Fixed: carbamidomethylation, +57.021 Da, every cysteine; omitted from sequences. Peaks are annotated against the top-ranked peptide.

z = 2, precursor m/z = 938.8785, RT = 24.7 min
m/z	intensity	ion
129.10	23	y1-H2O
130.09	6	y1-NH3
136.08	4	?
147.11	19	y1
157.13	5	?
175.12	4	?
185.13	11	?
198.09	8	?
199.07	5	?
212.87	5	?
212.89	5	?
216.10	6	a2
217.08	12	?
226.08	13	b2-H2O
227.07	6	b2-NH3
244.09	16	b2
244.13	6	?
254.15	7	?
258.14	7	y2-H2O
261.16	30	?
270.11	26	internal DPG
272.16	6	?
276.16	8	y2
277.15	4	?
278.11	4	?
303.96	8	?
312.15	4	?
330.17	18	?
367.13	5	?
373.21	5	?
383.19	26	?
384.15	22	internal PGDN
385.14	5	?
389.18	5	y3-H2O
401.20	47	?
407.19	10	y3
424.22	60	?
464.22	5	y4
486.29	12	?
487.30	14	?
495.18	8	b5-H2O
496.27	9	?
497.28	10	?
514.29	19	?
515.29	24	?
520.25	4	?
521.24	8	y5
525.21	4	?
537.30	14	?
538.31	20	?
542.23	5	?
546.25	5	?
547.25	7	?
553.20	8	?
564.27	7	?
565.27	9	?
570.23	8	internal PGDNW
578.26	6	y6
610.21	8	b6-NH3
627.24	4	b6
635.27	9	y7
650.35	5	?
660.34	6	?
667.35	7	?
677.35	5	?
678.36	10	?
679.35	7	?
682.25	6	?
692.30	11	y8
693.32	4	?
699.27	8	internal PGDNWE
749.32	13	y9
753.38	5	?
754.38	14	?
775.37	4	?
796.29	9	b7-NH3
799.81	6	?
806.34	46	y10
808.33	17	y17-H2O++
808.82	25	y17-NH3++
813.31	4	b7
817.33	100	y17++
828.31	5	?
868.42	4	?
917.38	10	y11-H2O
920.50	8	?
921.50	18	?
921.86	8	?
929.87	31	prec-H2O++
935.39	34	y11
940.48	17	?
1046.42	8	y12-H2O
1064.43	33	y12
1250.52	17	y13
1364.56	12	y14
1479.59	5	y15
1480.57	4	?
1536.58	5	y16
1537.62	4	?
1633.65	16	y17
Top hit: QDPGDNWEEGGGGGGGMEK
Conf.: firm, 99%
PTMs: none; Mass error: +5.0 ppm; Source protein: Protein CDV3 homolog (CDV3, Q9UKY7); Observed mass: 1875.742 Da; Stretches of unproven order: Q1-D2

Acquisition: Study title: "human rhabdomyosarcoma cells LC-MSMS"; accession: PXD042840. Material from Homo sapiens was analysed. Sample conditions: strain: RD cell line; EV-A71 strain H; material: cells; medium: DMEM with 2% FBS; treatment: EV-A71 infection + vehicle (PBS); dose: MOI 0.01; time: 24 h. Digestion enzyme: trypsin. Acquired on Q Exactive HF with HCD.